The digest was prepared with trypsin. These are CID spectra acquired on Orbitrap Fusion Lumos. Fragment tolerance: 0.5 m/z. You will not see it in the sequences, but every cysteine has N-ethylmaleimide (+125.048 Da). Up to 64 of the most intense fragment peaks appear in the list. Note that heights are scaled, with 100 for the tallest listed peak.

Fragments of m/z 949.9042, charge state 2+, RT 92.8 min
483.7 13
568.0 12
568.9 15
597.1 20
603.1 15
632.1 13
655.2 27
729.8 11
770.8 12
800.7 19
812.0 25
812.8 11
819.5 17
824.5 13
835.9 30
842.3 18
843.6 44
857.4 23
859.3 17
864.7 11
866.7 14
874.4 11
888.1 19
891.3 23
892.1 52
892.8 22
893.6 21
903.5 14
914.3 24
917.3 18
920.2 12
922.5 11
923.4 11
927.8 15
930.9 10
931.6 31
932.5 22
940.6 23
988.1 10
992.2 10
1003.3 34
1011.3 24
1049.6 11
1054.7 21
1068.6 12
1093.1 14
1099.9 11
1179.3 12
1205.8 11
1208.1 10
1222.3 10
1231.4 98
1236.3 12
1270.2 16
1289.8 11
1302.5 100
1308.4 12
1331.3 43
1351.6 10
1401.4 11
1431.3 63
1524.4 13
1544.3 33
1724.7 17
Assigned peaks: y4 603.1 | y6 +CG 888.1 | y7 +D 1003.3 | y8 +C 1231.4 | y9 +A 1302.5 | y10 +E 1431.3 | y11 +L 1544.3 | y13^2 +AA 843.6 | b6 597.1 | b9 +ACD 1011.3 | b12 +CGC 1524.4 | b14 +AE 1724.7 | prec-H2O^2 940.6
Assignment: LVAALEACDCGCAER
Reliability: confident
Monoisotopic mass: 1897.8009 Da | Error: -3.7 ppm | Intensity explained: 37% | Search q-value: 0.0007 | Neutral mass: 1897.794 Da